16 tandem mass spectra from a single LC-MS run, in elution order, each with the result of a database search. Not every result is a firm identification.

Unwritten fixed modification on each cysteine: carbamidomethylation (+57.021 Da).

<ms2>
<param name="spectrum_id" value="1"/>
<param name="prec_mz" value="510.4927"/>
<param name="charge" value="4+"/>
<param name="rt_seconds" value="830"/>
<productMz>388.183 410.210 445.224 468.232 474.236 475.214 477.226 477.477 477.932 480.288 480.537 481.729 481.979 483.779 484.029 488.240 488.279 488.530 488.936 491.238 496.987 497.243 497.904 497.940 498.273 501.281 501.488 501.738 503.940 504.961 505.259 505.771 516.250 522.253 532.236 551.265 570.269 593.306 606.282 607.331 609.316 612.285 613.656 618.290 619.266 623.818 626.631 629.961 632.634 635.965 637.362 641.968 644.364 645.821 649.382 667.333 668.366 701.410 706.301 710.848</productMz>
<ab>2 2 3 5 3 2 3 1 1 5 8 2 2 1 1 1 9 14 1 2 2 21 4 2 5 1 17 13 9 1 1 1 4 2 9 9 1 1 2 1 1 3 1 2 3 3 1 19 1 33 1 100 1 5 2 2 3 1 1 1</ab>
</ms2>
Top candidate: RHKPGQDPTASASSSGSGSGAP
Probability correct: 90%
Not ruled out: n/a
PTMs: none
Intensity explained: 40%
Bonds covered: 10 of 21
Species: Chlamydomonas reinhardtii
Measured neutral mass: 2037.942 Da
Fragment matches: [(388.183, "y5"), (410.210, "b7++"), (445.224, "b13+++"), (474.236, "b14+++"), (475.214, "y6"), (522.253, "b16+++"), (532.236, "y7"), (551.265, "b17+++"), (570.269, "b18+++"), (618.290, "b20+++"), (619.266, "y8"), (623.818, "b12++"), (641.968, "b21+++"), (667.333, "b13++"), (706.301, "y9"), (710.848, "b14++")]

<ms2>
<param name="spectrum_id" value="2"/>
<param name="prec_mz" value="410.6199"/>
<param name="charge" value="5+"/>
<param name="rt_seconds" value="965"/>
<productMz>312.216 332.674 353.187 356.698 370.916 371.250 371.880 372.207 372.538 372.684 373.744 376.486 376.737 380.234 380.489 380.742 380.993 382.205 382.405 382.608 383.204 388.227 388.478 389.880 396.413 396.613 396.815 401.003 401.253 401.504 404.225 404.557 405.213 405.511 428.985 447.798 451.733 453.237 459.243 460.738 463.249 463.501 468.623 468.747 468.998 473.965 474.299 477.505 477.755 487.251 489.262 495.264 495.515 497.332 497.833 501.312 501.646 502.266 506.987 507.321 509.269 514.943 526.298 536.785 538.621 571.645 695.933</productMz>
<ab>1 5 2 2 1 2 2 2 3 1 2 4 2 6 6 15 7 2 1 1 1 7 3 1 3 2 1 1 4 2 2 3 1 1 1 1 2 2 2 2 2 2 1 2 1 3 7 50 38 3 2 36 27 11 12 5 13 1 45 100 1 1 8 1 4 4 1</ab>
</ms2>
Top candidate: AAGHVAGKGEVVAHAERRYA
Probability correct: 90%
Not ruled out: n/a
PTMs: none
Intensity explained: 6%
Bonds covered: 10 of 19
Species: Chlamydomonas reinhardtii
Measured neutral mass: 2048.063 Da
Fragment matches: [(382.205, "y18^5"), (382.405, "y18^5 isotope"), (382.608, "y18^5 2nd isotope"), (383.204, "y6++"), (396.413, "y19^5"), (396.613, "y19^5 isotope"), (396.815, "y19^5 2nd isotope"), (451.733, "y7++"), (453.237, "y12+++"), (487.251, "y8++"), (489.262, "b11++"), (514.943, "y14+++"), (536.785, "y9++"), (538.621, "y15+++"), (571.645, "y16+++")]

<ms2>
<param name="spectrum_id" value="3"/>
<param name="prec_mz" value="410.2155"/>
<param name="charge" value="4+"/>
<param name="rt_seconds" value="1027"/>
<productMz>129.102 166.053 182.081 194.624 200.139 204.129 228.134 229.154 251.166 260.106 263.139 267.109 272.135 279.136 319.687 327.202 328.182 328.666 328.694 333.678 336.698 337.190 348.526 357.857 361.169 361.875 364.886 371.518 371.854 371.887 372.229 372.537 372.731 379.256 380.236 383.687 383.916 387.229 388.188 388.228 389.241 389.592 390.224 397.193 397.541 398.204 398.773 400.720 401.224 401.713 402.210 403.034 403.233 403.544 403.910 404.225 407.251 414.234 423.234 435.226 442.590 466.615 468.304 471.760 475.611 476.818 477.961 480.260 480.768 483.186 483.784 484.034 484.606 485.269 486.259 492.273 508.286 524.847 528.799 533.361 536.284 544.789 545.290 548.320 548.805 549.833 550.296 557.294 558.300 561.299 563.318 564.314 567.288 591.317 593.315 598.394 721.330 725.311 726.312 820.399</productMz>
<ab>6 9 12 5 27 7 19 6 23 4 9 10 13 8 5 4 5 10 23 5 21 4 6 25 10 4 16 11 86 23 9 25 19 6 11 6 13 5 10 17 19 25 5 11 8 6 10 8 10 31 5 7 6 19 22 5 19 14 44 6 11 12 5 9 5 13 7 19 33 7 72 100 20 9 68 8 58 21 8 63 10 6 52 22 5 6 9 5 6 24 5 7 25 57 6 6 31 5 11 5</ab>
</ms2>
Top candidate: KVPRNSYPEGRTAY
Probability correct: 40%
Not ruled out: n/a
Measured neutral mass: 1636.833 Da
Fragment matches: [(182.081, "y1"), (357.857, "b9+++"), (388.188, "y7-H2O++"), (397.193, "y7++"), (414.234, "b7-H2O++"), (423.234, "b7++"), (471.760, "b8++"), (486.259, "b13+++"), (536.284, "b9++"), (567.288, "y5")]

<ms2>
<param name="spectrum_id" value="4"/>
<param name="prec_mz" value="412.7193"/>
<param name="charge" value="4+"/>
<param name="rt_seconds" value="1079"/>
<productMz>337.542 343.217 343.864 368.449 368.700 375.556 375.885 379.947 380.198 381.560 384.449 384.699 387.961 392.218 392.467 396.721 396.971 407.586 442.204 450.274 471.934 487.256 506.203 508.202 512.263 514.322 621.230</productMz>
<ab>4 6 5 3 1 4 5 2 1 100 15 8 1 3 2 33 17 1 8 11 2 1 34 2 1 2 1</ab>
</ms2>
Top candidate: SM[+15.9949]RDDKGRLGVREL
Probability correct: 90%
Not ruled out: n/a
PTMs: oxidation on M2
Intensity explained: 78%
Bonds covered: 4 of 13
Species: Chlamydomonas reinhardtii
Measured neutral mass: 1646.848 Da
Fragment matches: [(343.217, "y9+++"), (381.560, "y10+++"), (396.721, "precursor-CH4SO++++"), (396.971, "precursor-CH4SO++++ isotope"), (442.204, "b4-CH4SO"), (450.274, "y8++"), (471.934, "y12+++"), (506.203, "b4"), (514.322, "y9++"), (621.230, "b5")]

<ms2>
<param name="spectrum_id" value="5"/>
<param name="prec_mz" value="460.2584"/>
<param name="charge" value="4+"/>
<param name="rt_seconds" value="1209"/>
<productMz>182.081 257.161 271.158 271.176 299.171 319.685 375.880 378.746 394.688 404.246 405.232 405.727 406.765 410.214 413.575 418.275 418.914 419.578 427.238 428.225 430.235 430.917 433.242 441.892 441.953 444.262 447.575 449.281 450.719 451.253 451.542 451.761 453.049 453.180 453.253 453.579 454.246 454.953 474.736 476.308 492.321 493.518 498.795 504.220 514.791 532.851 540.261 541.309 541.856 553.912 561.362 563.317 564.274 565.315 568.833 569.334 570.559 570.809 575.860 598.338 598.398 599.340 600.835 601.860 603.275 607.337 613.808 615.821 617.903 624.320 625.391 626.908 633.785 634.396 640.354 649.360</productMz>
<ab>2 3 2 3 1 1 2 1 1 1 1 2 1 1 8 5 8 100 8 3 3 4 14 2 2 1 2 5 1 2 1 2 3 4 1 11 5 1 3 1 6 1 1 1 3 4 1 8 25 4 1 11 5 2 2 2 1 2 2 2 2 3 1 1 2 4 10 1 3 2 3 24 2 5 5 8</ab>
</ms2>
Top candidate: ERAALPATPEEERKKL
Probability correct: 90%
Not ruled out: n/a
PTMs: none
Intensity explained: 13%
Bonds covered: 5 of 15
Species: Chlamydomonas reinhardtii
Measured neutral mass: 1837.004 Da
Fragment matches: [(271.158, "b5++"), (319.685, "b6++"), (405.727, "b8++"), (410.214, "b4-H2O"), (428.225, "b4"), (433.242, "y11+++"), (514.791, "y8++"), (541.309, "b5"), (565.315, "y9++"), (600.835, "y10++"), (640.354, "y11-H2O++"), (649.360, "y11++")]

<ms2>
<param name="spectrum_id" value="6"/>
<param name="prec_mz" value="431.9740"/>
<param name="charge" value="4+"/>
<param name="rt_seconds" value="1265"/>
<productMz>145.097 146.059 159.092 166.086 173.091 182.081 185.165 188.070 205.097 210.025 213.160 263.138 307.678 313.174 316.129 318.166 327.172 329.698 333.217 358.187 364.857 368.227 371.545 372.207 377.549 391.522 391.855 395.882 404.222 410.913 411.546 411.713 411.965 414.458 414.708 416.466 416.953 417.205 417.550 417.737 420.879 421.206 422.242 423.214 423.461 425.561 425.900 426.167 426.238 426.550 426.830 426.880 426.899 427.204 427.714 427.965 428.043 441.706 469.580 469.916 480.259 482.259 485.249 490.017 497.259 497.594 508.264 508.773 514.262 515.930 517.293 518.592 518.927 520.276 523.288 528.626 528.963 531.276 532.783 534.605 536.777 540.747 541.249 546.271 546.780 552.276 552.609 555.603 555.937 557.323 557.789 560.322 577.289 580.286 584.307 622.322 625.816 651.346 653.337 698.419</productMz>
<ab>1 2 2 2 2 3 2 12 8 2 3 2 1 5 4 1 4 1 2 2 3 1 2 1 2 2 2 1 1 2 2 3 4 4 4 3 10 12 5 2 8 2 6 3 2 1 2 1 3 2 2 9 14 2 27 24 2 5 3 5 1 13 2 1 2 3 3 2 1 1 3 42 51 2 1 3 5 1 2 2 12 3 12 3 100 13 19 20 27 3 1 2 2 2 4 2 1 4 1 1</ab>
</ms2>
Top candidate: GDRGPGLGGDARAERQL
Probability correct: 35%
Not ruled out: n/a
Measured neutral mass: 1723.867 Da
Fragment matches: [(318.166, "b7-H2O++"), (327.172, "b7++"), (358.187, "y10+++"), (395.882, "y11+++"), (422.242, "y7++"), (427.714, "precursor-NH3++++"), (427.965, "precursor-NH3++++ isotope"), (441.706, "b10++"), (508.264, "y9++"), (536.777, "y10++"), (546.271, "b12-H2O++"), (653.337, "b7")]

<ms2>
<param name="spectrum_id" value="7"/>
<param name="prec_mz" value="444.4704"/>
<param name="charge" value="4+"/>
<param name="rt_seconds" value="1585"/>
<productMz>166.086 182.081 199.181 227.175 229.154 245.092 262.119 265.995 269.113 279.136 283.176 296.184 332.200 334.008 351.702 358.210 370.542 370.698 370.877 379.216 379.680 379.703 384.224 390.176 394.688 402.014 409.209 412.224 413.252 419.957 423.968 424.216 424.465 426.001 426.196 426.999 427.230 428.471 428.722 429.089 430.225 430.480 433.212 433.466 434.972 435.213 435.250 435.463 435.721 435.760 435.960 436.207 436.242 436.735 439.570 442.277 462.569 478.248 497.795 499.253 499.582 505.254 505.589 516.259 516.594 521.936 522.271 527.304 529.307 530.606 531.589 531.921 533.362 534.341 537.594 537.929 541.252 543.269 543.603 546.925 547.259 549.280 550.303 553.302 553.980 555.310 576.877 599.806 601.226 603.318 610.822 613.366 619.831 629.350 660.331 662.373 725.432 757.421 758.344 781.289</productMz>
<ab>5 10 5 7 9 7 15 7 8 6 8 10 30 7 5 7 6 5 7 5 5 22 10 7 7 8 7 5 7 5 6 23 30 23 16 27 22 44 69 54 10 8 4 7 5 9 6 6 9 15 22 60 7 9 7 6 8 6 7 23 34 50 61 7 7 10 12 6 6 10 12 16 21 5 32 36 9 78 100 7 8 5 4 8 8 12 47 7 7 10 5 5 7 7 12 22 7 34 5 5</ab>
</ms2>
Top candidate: FNQM[+15.9949]EDM[+15.9949]KGKIRVF
Probability correct: 90%
Not ruled out: n/a
PTMs: oxidation on M4 and oxidation on M7
Intensity explained: 34%
Bonds covered: 8 of 13
Measured neutral mass: 1773.852 Da
Fragment matches: [(166.086, "y1"), (245.092, "b2-NH3"), (262.119, "b2"), (332.200, "y8+++"), (370.542, "y9+++"), (370.877, "y9+++ isotope"), (390.176, "b3"), (428.471, "precursor-CH4SO++++"), (428.722, "precursor-CH4SO++++ isotope"), (462.569, "y11+++"), (497.795, "y8++"), (505.254, "y12+++"), (505.589, "y12+++ isotope"), (534.341, "y4"), (543.269, "y13+++"), (543.603, "y13+++ isotope"), (555.310, "y9++"), (610.822, "y10-H2O++"), (619.831, "y10++"), (781.289, "b6")]

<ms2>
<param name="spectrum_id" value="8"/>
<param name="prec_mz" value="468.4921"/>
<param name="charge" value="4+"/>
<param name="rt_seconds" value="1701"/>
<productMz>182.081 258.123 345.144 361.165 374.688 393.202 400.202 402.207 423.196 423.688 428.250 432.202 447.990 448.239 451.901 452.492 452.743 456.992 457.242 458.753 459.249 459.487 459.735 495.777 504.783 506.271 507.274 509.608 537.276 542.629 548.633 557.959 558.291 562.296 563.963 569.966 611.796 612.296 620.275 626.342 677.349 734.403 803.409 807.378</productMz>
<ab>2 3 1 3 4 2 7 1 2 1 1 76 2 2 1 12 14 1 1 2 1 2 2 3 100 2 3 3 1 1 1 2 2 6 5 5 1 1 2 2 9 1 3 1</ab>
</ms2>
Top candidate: QERIRIPDDKM[+15.9949]KYY
Probability correct: 90%
Not ruled out: n/a
PTMs: oxidation on M11
Intensity explained: 80%
Bonds covered: 5 of 13
Species: Chlamydomonas reinhardtii
Measured neutral mass: 1869.939 Da
Fragment matches: [(182.081, "y1"), (345.144, "y2"), (374.688, "y5++"), (400.202, "y6-CH4SO++"), (423.196, "y6-H2O++"), (423.688, "y6-NH3++"), (432.202, "y6++"), (452.492, "precursor-CH4SO++++"), (452.743, "precursor-CH4SO++++ isotope"), (495.777, "b8-H2O++"), (504.783, "b8++"), (509.608, "b12+++"), (562.296, "b9++"), (563.963, "b13+++"), (620.275, "y4"), (626.342, "b10++")]

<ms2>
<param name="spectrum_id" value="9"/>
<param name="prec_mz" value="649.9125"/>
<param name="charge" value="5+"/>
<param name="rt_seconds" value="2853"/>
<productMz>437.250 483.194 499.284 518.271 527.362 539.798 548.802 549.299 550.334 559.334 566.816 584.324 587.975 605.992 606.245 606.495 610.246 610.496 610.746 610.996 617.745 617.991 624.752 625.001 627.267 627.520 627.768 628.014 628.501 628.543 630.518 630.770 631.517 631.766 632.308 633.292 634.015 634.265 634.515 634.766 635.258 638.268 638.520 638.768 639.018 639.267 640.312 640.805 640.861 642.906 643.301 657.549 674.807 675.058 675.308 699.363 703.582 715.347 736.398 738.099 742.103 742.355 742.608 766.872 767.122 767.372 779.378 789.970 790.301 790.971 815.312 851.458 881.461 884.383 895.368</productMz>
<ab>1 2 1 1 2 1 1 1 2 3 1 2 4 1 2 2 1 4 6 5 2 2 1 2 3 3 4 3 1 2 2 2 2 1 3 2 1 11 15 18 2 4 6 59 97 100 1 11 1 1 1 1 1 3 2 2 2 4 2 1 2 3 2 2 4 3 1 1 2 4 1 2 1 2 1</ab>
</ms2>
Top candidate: AAKSGRM[+15.9949]AAEAIVEGSANGTKM[+15.9949]CGEDAIRVY
Probability correct: 55%
Not ruled out: VFQEYMKDMERREKEDKEREREER (prob. 15%)
Measured neutral mass: 3244.526 Da
Fragment matches, assuming the first: [(437.250, "y3"), (550.334, "y4"), (736.398, "y6")]

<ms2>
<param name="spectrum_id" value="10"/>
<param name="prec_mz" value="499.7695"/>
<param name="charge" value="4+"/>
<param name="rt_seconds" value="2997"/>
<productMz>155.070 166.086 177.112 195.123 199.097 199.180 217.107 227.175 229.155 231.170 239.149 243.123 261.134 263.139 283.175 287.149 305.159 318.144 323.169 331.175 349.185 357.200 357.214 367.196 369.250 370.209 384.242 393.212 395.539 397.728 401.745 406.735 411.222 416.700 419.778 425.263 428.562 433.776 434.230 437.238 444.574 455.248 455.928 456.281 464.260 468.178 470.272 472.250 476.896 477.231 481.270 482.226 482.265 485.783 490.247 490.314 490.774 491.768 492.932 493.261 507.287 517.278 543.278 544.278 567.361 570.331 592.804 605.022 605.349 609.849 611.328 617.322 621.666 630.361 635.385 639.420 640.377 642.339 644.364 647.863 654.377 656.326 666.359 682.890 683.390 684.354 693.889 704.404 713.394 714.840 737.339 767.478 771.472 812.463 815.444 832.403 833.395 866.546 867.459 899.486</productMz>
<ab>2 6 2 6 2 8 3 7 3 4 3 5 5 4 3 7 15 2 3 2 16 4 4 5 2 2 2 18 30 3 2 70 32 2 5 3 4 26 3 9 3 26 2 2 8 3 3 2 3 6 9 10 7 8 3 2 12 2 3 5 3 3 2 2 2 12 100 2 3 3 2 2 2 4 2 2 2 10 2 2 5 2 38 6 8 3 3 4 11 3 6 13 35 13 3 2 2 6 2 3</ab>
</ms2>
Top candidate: RVSELQVPGDDDQRLRL
Probability correct: 85%
Not ruled out: n/a
PTMs: none
Intensity explained: 33%
Bonds covered: 5 of 16
Species: Chlamydomonas reinhardtii
Measured neutral mass: 1995.049 Da
Fragment matches: [(229.155, "y5+++"), (239.149, "b2-NH3"), (357.200, "b6++"), (395.539, "y10+++"), (397.728, "b7-H2O++"), (406.735, "b7++"), (428.562, "y11+++"), (472.250, "b4"), (544.278, "y9++"), (592.804, "y10++"), (642.339, "y11++"), (713.394, "b6"), (812.463, "b7")]

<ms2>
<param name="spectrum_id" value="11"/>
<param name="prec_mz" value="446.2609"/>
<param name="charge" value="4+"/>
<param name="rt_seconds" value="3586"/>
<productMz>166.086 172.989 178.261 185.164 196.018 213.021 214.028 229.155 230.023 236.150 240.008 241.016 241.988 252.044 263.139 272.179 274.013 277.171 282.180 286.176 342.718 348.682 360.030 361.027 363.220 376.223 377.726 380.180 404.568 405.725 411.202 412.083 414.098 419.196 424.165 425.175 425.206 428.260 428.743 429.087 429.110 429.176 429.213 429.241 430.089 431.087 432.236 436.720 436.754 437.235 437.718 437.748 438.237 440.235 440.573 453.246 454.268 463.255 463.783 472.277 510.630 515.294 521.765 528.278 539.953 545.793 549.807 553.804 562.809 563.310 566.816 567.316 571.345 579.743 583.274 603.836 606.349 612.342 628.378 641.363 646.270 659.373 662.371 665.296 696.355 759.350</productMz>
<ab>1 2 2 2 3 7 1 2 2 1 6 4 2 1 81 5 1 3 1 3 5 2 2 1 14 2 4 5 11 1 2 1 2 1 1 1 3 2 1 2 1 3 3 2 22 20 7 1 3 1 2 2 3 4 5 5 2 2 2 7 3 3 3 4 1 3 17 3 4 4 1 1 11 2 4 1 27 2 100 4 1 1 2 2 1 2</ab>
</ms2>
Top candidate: KLETVLGDPVKIRQW
Probability correct: 70%
Not ruled out: n/a
Measured neutral mass: 1781.014 Da
Fragment matches: [(277.171, "y6+++"), (286.176, "b5++"), (342.718, "b6++"), (404.568, "y10+++"), (428.743, "b8++"), (454.268, "b4-H2O"), (463.783, "y7++"), (472.277, "b4"), (549.807, "y9++"), (571.345, "b5"), (606.349, "y10++")]

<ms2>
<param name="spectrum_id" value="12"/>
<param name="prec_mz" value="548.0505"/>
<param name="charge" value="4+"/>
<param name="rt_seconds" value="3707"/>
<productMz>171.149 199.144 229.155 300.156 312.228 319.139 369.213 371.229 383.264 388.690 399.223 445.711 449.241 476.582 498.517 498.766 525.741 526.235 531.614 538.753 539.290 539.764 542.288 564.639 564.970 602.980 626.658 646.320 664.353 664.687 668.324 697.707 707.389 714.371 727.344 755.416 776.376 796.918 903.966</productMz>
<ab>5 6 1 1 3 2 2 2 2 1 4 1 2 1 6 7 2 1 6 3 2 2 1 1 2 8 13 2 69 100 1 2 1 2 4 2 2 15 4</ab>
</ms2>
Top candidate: VVLADVPGVDVHDEAAVKDKL
Probability correct: 90%
Not ruled out: n/a
PTMs: none
Intensity explained: 87%
Bonds covered: 5 of 20
Species: Chlamydomonas reinhardtii
Measured neutral mass: 2188.173 Da
Fragment matches: [(171.149, "a2"), (199.144, "b2"), (300.156, "LAD internal"), (312.228, "b3"), (383.264, "b4"), (399.223, "VLAD internal"), (498.517, "y19++++"), (498.766, "y19++++ isotope"), (531.614, "y15+++"), (564.639, "y16+++"), (564.970, "y16+++ isotope"), (602.980, "y17+++"), (626.658, "y18+++"), (664.353, "y19+++"), (664.687, "y19+++ isotope"), (796.918, "y15++"), (903.966, "y17++")]

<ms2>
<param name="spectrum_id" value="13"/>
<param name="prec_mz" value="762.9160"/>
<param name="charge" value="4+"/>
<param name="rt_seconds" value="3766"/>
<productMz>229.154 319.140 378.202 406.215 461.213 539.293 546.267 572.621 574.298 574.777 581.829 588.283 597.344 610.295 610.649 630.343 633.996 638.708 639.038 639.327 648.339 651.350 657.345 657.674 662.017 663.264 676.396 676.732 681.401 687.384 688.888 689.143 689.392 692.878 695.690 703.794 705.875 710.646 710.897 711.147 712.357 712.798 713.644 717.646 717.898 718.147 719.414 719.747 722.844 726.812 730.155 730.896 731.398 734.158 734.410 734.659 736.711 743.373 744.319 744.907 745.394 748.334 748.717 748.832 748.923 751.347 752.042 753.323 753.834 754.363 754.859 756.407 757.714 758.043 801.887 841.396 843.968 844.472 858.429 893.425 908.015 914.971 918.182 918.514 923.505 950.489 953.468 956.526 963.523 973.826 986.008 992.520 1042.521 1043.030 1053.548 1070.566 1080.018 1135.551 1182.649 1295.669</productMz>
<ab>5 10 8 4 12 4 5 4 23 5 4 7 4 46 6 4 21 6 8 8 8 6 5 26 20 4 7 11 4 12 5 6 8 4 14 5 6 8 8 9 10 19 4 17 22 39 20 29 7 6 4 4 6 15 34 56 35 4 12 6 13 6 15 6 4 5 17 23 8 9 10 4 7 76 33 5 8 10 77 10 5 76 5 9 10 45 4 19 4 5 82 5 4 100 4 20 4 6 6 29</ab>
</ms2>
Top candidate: DPTGKRGPRTPLPDVVKVLEPKEEEVY
Probability correct: 85%
Not ruled out: n/a
PTMs: none
Intensity explained: 19%
Bonds covered: 11 of 26
Species: Chlamydomonas reinhardtii
Measured neutral mass: 3047.635 Da
Fragment matches: [(630.343, "b12-NH3++"), (638.708, "b18+++"), (639.038, "b18+++ isotope"), (676.396, "b19+++"), (676.732, "b19+++ isotope"), (687.384, "b13++"), (719.414, "b20+++"), (719.747, "b20+++ isotope"), (731.398, "y12++"), (734.158, "y26++++"), (734.410, "y26++++ isotope"), (734.659, "y26++++ 2nd isotope"), (744.907, "b14++"), (843.968, "b16++"), (844.472, "b16++ isotope"), (893.425, "y7"), (908.015, "b17++"), (923.505, "b25+++"), (956.526, "b26+++"), (1135.551, "y9")]

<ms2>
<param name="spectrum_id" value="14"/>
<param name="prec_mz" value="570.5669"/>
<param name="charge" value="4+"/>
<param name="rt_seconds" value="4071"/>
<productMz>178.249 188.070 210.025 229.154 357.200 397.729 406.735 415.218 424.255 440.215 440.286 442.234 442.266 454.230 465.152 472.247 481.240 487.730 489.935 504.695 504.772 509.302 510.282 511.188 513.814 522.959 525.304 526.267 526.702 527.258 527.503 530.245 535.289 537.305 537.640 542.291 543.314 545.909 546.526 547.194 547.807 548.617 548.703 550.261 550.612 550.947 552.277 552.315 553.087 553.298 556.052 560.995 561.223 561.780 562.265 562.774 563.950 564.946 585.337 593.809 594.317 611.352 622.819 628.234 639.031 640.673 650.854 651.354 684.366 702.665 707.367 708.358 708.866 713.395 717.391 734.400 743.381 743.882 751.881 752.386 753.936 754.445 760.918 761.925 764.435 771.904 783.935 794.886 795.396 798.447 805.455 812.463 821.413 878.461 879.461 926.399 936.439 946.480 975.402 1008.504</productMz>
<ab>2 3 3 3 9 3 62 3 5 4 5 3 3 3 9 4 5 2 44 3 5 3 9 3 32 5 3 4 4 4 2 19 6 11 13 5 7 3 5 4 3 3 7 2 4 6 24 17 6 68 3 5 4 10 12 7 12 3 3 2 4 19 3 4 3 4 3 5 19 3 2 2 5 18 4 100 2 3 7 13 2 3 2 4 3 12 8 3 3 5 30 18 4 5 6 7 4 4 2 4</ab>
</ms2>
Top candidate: RVSELQVPGDDDQRLRLAVL
Probability correct: 60%
Not ruled out: n/a
Measured neutral mass: 2278.238 Da
Fragment matches: [(357.200, "b6++"), (397.729, "b7-H2O++"), (406.735, "b7++"), (472.247, "b4"), (489.935, "y13+++"), (522.959, "y14+++"), (585.337, "b5"), (713.395, "b6"), (734.400, "y13++"), (783.935, "y14++"), (812.463, "b7")]

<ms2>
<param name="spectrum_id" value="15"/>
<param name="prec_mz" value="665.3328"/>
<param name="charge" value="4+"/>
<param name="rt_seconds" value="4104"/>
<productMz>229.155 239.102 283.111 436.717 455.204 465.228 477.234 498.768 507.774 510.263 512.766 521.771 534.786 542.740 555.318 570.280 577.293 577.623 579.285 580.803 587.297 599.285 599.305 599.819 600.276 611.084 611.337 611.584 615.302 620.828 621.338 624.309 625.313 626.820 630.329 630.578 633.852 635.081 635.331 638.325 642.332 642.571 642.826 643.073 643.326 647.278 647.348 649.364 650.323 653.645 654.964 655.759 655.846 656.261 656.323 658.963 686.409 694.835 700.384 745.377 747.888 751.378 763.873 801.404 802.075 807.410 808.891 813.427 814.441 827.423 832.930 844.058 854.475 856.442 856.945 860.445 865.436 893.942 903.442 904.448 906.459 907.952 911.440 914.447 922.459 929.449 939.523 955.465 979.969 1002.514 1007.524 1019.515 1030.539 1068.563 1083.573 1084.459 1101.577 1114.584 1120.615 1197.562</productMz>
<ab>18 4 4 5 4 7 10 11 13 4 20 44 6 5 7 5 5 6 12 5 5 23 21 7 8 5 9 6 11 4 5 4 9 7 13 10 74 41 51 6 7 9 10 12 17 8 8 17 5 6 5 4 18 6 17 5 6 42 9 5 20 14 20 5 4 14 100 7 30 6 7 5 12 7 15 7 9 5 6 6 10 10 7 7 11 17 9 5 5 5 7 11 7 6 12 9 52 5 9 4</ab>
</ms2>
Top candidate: no peptide assigned
Measured neutral mass: 2657.302 Da

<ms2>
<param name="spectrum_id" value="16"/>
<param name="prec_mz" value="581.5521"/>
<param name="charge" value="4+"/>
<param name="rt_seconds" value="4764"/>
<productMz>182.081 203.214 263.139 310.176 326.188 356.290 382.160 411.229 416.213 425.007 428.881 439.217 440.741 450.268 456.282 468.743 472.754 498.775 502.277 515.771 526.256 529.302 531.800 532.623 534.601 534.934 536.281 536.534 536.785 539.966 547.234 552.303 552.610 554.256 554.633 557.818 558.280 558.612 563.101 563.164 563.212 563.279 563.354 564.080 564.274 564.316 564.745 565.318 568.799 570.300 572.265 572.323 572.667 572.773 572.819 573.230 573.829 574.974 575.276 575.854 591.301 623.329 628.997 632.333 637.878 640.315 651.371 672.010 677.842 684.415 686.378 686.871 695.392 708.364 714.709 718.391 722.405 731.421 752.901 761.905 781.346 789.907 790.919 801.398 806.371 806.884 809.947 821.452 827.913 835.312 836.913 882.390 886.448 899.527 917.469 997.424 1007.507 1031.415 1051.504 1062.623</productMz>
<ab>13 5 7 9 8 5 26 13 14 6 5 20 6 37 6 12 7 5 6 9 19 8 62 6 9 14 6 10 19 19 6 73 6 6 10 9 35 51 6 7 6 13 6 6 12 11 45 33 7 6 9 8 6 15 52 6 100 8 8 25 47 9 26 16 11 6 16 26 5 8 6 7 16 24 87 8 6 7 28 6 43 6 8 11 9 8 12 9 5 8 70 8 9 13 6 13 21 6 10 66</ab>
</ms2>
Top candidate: REKLIDM[+15.9949]IVEQDDAVLEKY
Probability correct: 90%
Not ruled out: n/a
PTMs: oxidation on M7
Intensity explained: 33%
Bonds covered: 7 of 18
Species: Chlamydomonas reinhardtii
Measured neutral mass: 2322.179 Da
Fragment matches: [(182.081, "y1"), (310.176, "y2"), (326.188, "y5++"), (439.217, "y3"), (534.601, "b13+++"), (534.934, "b13+++ isotope"), (552.303, "y4"), (557.818, "b9++"), (558.280, "b14+++"), (558.612, "b14+++ isotope"), (591.301, "b15+++"), (628.997, "b16+++"), (651.371, "y5"), (672.010, "b17+++"), (714.709, "b18+++"), (722.405, "y6"), (801.398, "b13++"), (827.913, "b14-H2O++"), (836.913, "b14++"), (886.448, "b15++"), (1007.507, "b17++")]

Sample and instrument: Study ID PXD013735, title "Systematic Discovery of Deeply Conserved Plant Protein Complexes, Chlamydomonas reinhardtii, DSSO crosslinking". Derived from Chlamydomonas reinhardtii. The sample: run type: fraction series; strain: UTEX 90; material: whole-cell native extract; treatment: DSSO crosslinking (0.5 mM, 1 hour); extract: size exclusion chromatography fraction of native extract; fraction: SEC fraction 13. The digestion used chymotrypsin. Note that the data were acquired on Orbitrap Fusion Lumos with CID fragmentation.